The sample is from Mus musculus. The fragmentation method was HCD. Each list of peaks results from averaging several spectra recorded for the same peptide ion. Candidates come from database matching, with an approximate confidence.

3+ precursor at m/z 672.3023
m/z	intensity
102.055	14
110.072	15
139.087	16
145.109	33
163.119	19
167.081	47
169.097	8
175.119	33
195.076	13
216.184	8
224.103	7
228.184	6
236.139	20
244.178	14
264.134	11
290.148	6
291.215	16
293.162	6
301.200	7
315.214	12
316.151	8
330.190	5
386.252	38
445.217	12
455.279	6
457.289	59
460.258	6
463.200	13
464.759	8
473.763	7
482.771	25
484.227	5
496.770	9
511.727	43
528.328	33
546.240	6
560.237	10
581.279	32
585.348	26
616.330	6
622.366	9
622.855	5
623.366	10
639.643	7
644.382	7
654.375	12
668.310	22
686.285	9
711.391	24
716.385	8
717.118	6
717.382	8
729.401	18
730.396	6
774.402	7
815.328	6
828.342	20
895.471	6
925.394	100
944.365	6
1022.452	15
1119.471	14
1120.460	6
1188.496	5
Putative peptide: [iTRAQ4plex]-VAAAAGSGPS[Phospho]PPC[Carbamidomethyl]SPGHDR
Assignment confidence: high, 99%
Mods: an iTRAQ 4-plex tag on the N-terminus, phosphorylation on S10 and carbamidomethylation on C13 | Molecular formula: C77[13C]3H128N26[15N]O30PS | From protein: Phosphatidylinositol 4-kinase type 2-alpha (Pi4k2a, Q2TBE6) | Residues: 38-56 | Taxon: Mus musculus
Marked peaks:
175.119,y1
290.148,y2
484.227,y4
581.279,y5
668.310,y6
828.342,y7
925.394,y8
463.200,y8^2+
1022.452,y9
511.727,y9^2+
815.328,y16^2+
244.178,b1
315.214,b2
386.252,b3
457.289,b4
528.328,b5
585.348,b6
729.401,b8
546.240,y10-H3PO4^2+
654.375,b7-H2O
711.391,b8-H2O
895.471,b10-H3PO4
216.184,a1
639.643,precursor-H3PO4^3+
110.072,immonium H
145.109,cleaved tag
730.396,b8 isotope